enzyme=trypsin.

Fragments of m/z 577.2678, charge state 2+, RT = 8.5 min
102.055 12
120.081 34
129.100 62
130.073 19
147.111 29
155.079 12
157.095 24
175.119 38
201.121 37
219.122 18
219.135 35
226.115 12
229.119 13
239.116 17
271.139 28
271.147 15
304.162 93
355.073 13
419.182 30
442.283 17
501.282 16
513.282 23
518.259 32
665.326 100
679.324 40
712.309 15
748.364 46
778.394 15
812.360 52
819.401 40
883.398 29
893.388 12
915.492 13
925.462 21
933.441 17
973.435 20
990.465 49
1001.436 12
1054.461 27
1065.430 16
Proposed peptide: VGNAM[Oxidation]FVDER (firm)
Theoretical neutral mass: 1152.5234 Da | Mass error: -2.0 ppm | Bonds covered: 8 of 9 | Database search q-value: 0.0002 | Peptide ends: one end was not made by the enzyme | Residues whose order the peaks leave open: V7-D8
Peaks accounted for: 175.119 is y1 | 304.162 is y2 | 518.259 is y4 | 665.326 is y5 | 812.360 is y6 | 883.398 is y7 | 1054.461 is y9 | 157.095 is b2 | 271.139 is b3 | 748.364 is y6-CH4SO | 819.401 is y7-CH4SO | 933.441 is y8-CH4SO | 990.465 is y9-CH4SO | 129.100 is a2 | 102.055 is imm. E | 120.081 is imm. F